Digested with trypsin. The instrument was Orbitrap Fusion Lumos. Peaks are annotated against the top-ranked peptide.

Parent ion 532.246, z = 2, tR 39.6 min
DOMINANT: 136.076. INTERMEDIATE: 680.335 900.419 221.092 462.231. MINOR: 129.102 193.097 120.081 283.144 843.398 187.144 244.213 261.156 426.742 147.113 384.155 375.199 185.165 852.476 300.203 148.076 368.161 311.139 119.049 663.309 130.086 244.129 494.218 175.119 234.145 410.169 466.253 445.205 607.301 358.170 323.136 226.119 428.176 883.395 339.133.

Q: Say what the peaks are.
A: y1+ = 147.113; y2+ = 261.156; y3+ = 375.199; y4+ = 462.231; y6+ = 680.335; y7+ = 843.398; y8+ = 900.419; b2+ = 221.092; b3+ = 384.155; y1-H2O+ = 129.102; y1-NH3+ = 130.086; y2-NH3+ = 244.129; y3-NH3+ = 358.170; y4-NH3+ = 445.205; y6-NH3+ = 663.309; y8-NH3+ = 883.395; a2+ = 193.097; int YF-CO = 283.144; int YF = 311.139; int GYF = 368.161; imm. F = 120.081; imm. Y = 136.076

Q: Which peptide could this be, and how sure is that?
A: YGYFASNNK
Match probability: 99%
Competing matches: nothing close

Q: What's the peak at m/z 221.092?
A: The ion b2+ gives the peak at m/z 221.092; it corresponds to the first 2 residues (YG), charge 1+.

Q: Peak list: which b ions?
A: b2 and b3.

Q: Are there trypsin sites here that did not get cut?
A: No missed cleavages.

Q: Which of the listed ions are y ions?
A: y1, y2, y3, y4, y6, y7 and y8.